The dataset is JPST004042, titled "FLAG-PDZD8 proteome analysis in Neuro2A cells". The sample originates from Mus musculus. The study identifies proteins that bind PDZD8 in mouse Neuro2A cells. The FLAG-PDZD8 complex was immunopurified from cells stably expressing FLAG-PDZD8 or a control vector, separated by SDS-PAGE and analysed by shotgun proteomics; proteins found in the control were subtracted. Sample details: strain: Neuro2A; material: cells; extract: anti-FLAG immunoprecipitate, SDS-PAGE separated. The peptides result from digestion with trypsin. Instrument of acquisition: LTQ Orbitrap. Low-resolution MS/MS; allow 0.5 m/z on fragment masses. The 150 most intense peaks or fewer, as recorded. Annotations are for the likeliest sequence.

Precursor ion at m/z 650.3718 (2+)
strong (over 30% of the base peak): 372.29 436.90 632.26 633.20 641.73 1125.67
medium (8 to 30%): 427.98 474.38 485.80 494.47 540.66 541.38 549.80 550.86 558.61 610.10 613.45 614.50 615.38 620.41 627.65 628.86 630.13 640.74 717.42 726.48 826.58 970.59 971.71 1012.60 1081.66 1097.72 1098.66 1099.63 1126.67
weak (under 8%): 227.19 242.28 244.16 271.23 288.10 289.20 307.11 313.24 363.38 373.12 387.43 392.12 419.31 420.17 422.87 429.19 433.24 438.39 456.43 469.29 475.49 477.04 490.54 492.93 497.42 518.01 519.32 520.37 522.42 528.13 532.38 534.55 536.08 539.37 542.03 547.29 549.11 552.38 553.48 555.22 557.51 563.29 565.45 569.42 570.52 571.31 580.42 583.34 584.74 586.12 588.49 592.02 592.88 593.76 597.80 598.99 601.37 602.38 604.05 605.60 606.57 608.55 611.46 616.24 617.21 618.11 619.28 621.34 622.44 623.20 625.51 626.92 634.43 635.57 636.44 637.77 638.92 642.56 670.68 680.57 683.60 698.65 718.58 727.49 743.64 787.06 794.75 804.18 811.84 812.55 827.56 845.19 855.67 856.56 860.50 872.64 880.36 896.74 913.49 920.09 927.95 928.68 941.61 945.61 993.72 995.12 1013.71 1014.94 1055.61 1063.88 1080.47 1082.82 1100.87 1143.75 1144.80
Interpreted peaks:
y3 +VIR	387.43
y4 +S	474.38
y6++ +IR	372.29
y7 +E	872.64
y7++	436.90
y8++ +D	494.47
y9++ +Q	558.61
b3 +AIQ	313.24
b7	826.58
b8 +S	913.49
b9 +V	1012.60
b10 +I	1125.67
y5-NH3	613.45
y6-NH3	726.48
y8-NH3	970.59
y9-NH3	1098.66
y7-H2O++ or b4	427.98
y9-H2O or a10	1097.72
p-H2O++	641.73
y4 iso1	475.49
y6-NH3 iso1	727.49
b7 iso1	827.56
y8-NH3 iso1	971.71
b9 iso1	1013.71
y9-NH3 iso1	1099.63
b10 iso1	1126.67
Candidate sequences:
1) AIQDEIRSVIR [99%]
PTMs: none
Chemical formula: C55H98N18O18
Monoisotopic mass: 1298.7306 Da
Share of listed intensity explained: 42%
Protein: Mitotic spindle assembly checkpoint protein MAD2A (Mad2l1, Q9Z1B5)
Location: 123-133
Protein's organism: Mus musculus
Stretches of unproven order: A1-I2, I6-R7